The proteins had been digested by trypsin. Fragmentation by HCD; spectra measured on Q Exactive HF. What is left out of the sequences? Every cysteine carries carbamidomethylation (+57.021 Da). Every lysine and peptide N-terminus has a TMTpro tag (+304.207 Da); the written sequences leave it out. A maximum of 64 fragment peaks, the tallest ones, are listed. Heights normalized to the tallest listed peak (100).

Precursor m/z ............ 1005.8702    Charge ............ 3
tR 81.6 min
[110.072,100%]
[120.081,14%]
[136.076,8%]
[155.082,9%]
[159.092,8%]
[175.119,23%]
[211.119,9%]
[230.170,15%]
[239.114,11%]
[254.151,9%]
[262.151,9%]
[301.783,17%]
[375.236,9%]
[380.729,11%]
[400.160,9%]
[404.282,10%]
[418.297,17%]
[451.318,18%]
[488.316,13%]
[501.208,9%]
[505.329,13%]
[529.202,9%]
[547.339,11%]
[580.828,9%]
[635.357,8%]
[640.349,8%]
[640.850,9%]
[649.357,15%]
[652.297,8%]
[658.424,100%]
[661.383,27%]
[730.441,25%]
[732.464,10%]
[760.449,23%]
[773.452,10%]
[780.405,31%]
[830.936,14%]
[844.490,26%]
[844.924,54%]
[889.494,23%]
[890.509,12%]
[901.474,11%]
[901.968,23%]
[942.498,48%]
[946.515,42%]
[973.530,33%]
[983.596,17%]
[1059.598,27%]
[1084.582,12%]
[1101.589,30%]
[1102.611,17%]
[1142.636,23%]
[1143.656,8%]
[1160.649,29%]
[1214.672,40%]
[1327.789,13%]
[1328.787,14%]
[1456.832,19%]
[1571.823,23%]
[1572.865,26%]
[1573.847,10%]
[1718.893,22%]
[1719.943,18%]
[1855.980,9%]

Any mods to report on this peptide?
No modification to report.

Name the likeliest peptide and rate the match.
IENVEGLTHFDEILQEADGIILSR (0.99)

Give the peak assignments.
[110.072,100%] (immonium H)
[120.081,14%] (immonium F)
[136.076,8%] (n/a)
[155.082,9%] (n/a)
[159.092,8%] (n/a)
[175.119,23%] (y1)
[211.119,9%] (TH-CO internal)
[230.170,15%] (n/a)
[239.114,11%] (TH internal)
[254.151,9%] (n/a)
[262.151,9%] (y2)
[301.783,17%] (n/a)
[375.236,9%] (y3)
[380.729,11%] (n/a)
[400.160,9%] (HFD internal)
[404.282,10%] (n/a)
[418.297,17%] (b1)
[451.318,18%] (n/a)
[488.316,13%] (y4)
[501.208,9%] (THFD internal)
[505.329,13%] (n/a)
[529.202,9%] (HFDE internal)
[547.339,11%] (b2)
[580.828,9%] (n/a)
[635.357,8%] (n/a)
[640.349,8%] (b9-H2O++)
[640.850,9%] (b9-NH3++)
[649.357,15%] (b9++)
[652.297,8%] (n/a)
[658.424,100%] (y6)
[661.383,27%] (b3)
[730.441,25%] (n/a)
[732.464,10%] (n/a)
[760.449,23%] (b4)
[773.452,10%] (y7)
[780.405,31%] (b11++)
[830.936,14%] (n/a)
[844.490,26%] (y8)
[844.924,54%] (b12++)
[889.494,23%] (b5)
[890.509,12%] (n/a)
[901.474,11%] (b13++)
[901.968,23%] (n/a)
[942.498,48%] (n/a)
[946.515,42%] (b6)
[973.530,33%] (y9)
[983.596,17%] (n/a)
[1059.598,27%] (b7)
[1084.582,12%] (n/a)
[1101.589,30%] (y10)
[1102.611,17%] (n/a)
[1142.636,23%] (b8-H2O)
[1143.656,8%] (n/a)
[1160.649,29%] (b8)
[1214.672,40%] (y11)
[1327.789,13%] (n/a)
[1328.787,14%] (n/a)
[1456.832,19%] (n/a)
[1571.823,23%] (y14)
[1572.865,26%] (n/a)
[1573.847,10%] (n/a)
[1718.893,22%] (y15)
[1719.943,18%] (n/a)
[1855.980,9%] (n/a)

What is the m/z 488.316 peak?
That's y4 at m/z 488.316, in other words the last 4 residues (ILSR), charge 1+.

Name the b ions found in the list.
b1, b2, b3, b4, b5, b6, b7, b8, b9, b11, b12 and b13.

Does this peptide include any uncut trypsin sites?
None were missed.

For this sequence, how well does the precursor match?
A theoretical m/z of 1005.8701 puts the error at +0.1 ppm.